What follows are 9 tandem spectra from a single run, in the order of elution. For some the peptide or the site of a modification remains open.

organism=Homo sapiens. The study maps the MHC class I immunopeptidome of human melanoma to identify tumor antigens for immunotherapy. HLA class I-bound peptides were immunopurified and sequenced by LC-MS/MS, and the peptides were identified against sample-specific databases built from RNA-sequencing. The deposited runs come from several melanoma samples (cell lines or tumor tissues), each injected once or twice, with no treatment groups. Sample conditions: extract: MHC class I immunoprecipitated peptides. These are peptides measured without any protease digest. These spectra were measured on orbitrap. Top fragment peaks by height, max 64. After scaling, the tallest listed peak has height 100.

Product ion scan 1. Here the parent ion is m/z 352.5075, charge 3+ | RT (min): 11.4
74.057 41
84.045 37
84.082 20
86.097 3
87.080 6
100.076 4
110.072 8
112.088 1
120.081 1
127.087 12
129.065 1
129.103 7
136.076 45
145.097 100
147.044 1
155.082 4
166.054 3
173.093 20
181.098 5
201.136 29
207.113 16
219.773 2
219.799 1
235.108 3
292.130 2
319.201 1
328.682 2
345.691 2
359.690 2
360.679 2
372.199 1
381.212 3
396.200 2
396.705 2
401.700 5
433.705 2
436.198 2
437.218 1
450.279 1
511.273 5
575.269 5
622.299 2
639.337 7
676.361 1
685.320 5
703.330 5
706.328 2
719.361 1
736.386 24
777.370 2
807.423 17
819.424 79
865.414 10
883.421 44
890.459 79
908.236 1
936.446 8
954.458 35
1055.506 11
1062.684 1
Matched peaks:
166.05  y1 +M(+15.99)
436.20  y3 +NR
360.68  y5(2+) +QR
883.42  y6 +Y
954.46  y7 +A
173.09  b2 +TA
890.46  b7
372.20  y3-CH4SO
575.27  y4-NH3
703.33  y5-NH3
328.68  y5-CH4SO(2+)
819.42  y6-CH4SO
433.71  y6-NH3(2+)
155.08  b2-H2O
437.22  b7-NH3(2+)
145.10  a2
1055.51  prec
207.11  int AY-CO
235.11  int AY
292.13  int YQ
84.05  Q-NH3 immonium
112.09  R-NH3 immonium
136.08  Y immonium
Ranked matches:
- TAYQRNRM(+15.99): 0.99

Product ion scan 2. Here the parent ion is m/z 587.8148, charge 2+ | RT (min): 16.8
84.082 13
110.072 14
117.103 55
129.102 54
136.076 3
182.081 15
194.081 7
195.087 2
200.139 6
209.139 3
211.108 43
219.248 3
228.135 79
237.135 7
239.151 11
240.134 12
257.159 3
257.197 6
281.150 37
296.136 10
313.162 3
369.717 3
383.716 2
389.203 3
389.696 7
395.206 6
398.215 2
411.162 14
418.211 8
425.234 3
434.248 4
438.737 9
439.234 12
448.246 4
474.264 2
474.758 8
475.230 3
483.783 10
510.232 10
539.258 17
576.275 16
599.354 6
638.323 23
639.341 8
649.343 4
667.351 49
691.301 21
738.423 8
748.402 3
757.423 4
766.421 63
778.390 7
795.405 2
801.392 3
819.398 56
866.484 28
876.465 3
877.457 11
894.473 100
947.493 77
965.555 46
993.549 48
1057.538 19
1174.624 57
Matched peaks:
182.08  y1 +Y
281.15  y2 +V
418.21  y3 +H
475.23  y4 +G
576.28  y5 +T
691.30  y6 +D
819.40  y7 +K
947.49  y8 +K
228.14  b2 +VQ
599.35  b5 +KKD
757.42  b7 +TG
894.47  b8 +H
993.55  b9 +V
801.39  y7-H2O
1057.54  y9-H2O
211.11  b2-NH3
876.47  b8-H2O
877.46  b8-NH3
438.74  b8-H2O(2+)
439.23  b8-NH3(2+)
200.14  a2
866.48  a8
965.56  a9
1174.62  prec
195.09  int GH
209.14  int HV-CO
237.14  int HV
257.16  int QK
257.20  int KK
296.14  int TGH
395.21  int TGHV
411.16  int DTGH
84.08  K-NH3 immonium
110.07  H immonium
136.08  Y immonium
Ranked matches:
- VQKKDTGHVY: 0.99

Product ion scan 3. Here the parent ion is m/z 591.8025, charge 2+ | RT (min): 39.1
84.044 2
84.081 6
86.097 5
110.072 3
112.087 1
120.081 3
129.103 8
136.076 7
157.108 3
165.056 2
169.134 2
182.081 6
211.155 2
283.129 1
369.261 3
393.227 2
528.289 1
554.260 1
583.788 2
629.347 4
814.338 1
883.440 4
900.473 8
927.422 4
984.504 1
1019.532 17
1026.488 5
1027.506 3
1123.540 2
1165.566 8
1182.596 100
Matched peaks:
182.08  y1 +Y
283.13  y2 +T
554.26  y4 +RD
814.34  y6 +ME
927.42  y7 +I
1026.49  y8 +V
369.26  b3 +RVI
629.35  b5 +ME
393.23  b6(2+) +R
900.47  b7 +D
883.44  b7-NH3
984.50  b8-NH3
1182.60  prec
84.04  E-H2O immonium
86.10  L/I immonium
112.09  R-NH3 immonium
136.08  Y immonium
Ranked matches:
- RVIMERDTY: 0.99

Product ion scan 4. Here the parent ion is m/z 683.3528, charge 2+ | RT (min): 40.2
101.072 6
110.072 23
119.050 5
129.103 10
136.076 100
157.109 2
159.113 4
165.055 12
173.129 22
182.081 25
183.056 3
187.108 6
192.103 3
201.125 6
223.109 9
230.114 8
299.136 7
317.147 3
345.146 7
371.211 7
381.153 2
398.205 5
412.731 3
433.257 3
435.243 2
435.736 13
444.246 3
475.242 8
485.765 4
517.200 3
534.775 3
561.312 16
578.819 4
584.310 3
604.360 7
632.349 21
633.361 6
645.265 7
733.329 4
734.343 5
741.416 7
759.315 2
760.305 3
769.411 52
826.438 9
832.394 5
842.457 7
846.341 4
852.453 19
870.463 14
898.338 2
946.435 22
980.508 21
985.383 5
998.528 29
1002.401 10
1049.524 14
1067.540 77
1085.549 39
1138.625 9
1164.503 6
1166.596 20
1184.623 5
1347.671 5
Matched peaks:
182.08  y1 +Y
734.34  y6
433.26  b3 +RYL
561.31  b4 +Q
632.35  b5 +A
769.41  b6 +H
870.46  b7 +T
435.74  b7(2+)
998.53  b8 +Q
1085.55  b9 +S
1184.62  b10 +V
852.45  b7-H2O
980.51  b8-H2O
1067.54  b9-H2O
534.78  b9-NH3(2+)
1166.60  b10-H2O
584.31  b10-NH3(2+)
604.36  a5
741.42  a6
159.11  int SV-CO
187.11  int SV
230.11  int TQ
299.14  int TQS-H2O
317.15  int TQS
101.07  Q immonium
110.07  H immonium
136.08  Y immonium
Ranked matches:
- RYLQAHTQSVY: 0.99

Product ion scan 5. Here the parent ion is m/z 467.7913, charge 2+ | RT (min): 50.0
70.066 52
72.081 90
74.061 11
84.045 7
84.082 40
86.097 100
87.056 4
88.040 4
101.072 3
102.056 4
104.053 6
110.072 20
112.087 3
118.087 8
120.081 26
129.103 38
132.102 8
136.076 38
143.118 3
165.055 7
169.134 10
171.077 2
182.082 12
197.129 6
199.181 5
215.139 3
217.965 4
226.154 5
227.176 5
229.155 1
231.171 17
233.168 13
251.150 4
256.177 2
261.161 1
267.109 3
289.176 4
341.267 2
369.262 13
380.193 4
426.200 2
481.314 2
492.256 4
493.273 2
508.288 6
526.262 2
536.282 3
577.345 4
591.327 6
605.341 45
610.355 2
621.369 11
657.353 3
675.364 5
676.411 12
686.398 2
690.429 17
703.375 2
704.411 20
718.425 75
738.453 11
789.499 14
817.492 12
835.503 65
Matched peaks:
118.09  y1 +V
231.17  y2 +L
481.31  y4 +HL
610.36  y5 +E
738.45  y6 +K
835.50  y7 +P
197.13  b2 +VP
591.33  b5 +KEH
704.41  b6 +L
817.49  b7 +L
686.40  b6-H2O
169.13  a2
676.41  a6
789.50  a7
199.18  int LL-CO
226.15  int PK
227.18  int LL
251.15  int HL
267.11  int EH
380.19  int EHL
492.26  int PKEH
508.29  int KEHL
605.34  int PKEHL
718.43  int PKEHLL
70.07  P immonium
72.08  V immonium
84.05  E-H2O immonium
84.08  K-NH3 immonium
86.10  L/I immonium
102.06  E immonium
110.07  H immonium
Ranked matches:
- VPKEHLLV: 0.99

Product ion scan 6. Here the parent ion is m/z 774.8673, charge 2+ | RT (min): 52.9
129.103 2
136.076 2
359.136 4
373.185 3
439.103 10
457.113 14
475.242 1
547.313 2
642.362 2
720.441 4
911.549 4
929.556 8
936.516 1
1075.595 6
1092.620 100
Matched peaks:
1092.62  y11
457.11  b4
1075.60  y11-NH3
439.10  b4-H2O
136.08  Y immonium
Ranked matches:
- CSYCSAGGAHPRLAR: 0.45

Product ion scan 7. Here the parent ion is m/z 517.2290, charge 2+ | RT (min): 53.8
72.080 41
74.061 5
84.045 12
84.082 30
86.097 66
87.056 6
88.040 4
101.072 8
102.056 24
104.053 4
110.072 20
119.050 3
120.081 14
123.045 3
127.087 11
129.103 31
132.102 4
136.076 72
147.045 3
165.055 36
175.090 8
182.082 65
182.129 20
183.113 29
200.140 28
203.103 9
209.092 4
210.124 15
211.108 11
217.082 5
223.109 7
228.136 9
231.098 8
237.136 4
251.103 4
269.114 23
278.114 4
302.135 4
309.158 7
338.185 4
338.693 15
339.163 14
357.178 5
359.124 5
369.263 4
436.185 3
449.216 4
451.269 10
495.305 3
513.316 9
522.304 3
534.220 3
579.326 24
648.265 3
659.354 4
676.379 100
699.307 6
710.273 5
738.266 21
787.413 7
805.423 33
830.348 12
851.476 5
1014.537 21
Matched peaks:
182.08  y1 +Y
269.11  y2 +S
231.10  b2 +TE
302.14  b3 +A
251.10  y2-H2O
534.22  b5-H2O
648.27  b6-H2O
74.06  a1
203.10  a2
436.19  int ASYN
72.08  V immonium
84.05  E-H2O immonium
87.06  N immonium
102.06  E immonium
136.08  Y immonium
Ranked matches:
- TEASYNVSY: 0.99
Apparently also in the isolation window: QVEPGALRY, 2+, precursor 516.78. Ions: b2 228.14, y2 338.19, b3 357.18, y3 451.27, y4 522.30, y5 579.33, y6 676.38, y7 805.42, b8 851.48

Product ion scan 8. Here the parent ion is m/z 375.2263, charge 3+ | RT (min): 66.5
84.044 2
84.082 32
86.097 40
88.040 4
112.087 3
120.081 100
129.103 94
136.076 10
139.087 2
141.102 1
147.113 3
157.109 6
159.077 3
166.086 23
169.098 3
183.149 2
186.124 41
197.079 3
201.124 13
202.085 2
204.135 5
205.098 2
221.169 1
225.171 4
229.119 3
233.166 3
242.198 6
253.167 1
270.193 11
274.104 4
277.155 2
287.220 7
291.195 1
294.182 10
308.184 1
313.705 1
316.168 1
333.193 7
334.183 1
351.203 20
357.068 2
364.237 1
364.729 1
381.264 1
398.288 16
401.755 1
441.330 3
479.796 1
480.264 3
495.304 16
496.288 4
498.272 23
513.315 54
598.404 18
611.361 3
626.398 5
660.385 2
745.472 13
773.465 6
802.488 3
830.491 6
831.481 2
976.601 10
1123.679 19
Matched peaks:
166.09  y1 +F
294.18  y2 +K
351.20  y3 +G
498.27  y4 +F
611.36  y5 +L
270.19  b2 +RL
398.29  b3 +K
513.32  b4 +D
626.40  b5 +L
313.71  b5(2+)
773.47  b6 +F
830.49  b7 +G
479.80  b8(2+) +K
277.16  y2-NH3
333.19  y3-H2O
480.26  y4-H2O
253.17  b2-NH3
381.26  b3-NH3
495.30  b4-H2O
496.29  b4-NH3
242.20  a2
598.40  a5
745.47  a6
186.12  int GK
201.12  int DL-CO
205.10  int FG
229.12  int DL
84.08  K-NH3 immonium
86.10  L/I immonium
88.04  D immonium
112.09  R-NH3 immonium
120.08  F immonium
Ranked matches:
- RLKDLFGKF: 0.99

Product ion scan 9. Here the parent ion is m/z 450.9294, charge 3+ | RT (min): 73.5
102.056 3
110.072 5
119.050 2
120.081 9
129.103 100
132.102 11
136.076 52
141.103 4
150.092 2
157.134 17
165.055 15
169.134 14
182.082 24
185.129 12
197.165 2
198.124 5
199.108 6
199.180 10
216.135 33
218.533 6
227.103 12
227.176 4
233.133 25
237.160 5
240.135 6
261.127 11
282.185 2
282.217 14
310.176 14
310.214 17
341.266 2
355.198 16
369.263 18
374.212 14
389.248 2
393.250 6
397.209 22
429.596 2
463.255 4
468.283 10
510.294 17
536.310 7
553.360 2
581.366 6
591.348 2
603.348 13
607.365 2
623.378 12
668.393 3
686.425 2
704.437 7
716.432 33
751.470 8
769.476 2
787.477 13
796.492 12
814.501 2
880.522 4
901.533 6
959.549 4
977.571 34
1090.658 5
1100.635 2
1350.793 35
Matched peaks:
182.08  y1 +Y
310.18  y2 +K
397.21  y3 +S
199.11  y3(2+)
510.29  y4 +I
623.38  y5 +L
751.47  y6 +K
880.52  y7 +E
977.57  y8 +P
1090.66  y9 +L
261.13  b2 +M(+15.99)L
374.21  b3 +L
310.21  b3-CH4SO
536.31  b5-CH4SO
233.13  a2
429.60  prec-CH4SO(3+)
355.20  int PEK
468.28  int LPEK
581.37  int PEKLI
102.06  E immonium
136.08  Y immonium
Ranked matches:
- M(+15.99)LLPEKLISKY: 0.99